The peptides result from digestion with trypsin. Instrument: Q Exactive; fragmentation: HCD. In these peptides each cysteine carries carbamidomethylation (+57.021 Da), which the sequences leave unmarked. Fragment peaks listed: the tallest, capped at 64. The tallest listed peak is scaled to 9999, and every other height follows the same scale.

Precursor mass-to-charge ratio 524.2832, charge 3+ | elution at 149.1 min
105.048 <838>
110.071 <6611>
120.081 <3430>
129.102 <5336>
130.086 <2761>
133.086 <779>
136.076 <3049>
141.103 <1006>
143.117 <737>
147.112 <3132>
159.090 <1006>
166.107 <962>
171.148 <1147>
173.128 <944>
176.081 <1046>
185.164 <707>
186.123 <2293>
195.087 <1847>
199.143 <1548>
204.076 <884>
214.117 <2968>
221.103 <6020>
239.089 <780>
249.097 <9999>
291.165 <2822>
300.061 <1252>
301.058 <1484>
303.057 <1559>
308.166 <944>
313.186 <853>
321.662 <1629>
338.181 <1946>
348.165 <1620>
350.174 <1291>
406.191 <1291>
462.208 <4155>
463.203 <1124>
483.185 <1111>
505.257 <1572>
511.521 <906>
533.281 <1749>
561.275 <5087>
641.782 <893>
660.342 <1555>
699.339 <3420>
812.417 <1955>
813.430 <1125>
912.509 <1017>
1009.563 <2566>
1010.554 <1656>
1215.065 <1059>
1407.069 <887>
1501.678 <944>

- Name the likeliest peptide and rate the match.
  (pyro)-QHVNVVVIGHVDSGK [0.99]

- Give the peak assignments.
  imm(H) = 110.07, y1-H2O+ = 129.10, y1-NH3+ = 130.09, y1+ = 147.11, int VV-CO = 171.15, y2-H2O+ = 186.12, y4-NH3++ = 195.09, int VV = 199.14, int VN = 214.12, a2+ = 221.10, b2+ = 249.10, y3+ = 291.17, int VNV = 313.19, y6++ = 321.66, b3+ = 348.17, y7++ = 350.17, y4+ = 406.19, b4+ = 462.21, y5+ = 505.26, a5+ = 533.28, b5+ = 561.28, b6+ = 660.34, y7+ = 699.34, y8+ = 812.42, y10+ = 1010.55

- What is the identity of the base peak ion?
  The m/z 249.097 peak is b2+, meaning the first 2 residues (QH), charge 1+.

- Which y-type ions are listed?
  y1, y3, y4, y5, y6, y7, y8 and y10.

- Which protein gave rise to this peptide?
  Elongation factor 1-alpha (DASC09_009800, A0AAV5QFD5, Saccharomycopsis crataegensis), residues 6 to 20.

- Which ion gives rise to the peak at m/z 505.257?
  Peak m/z 505.257 -> y5+: the last 5 residues (VDSGK), charge 1+.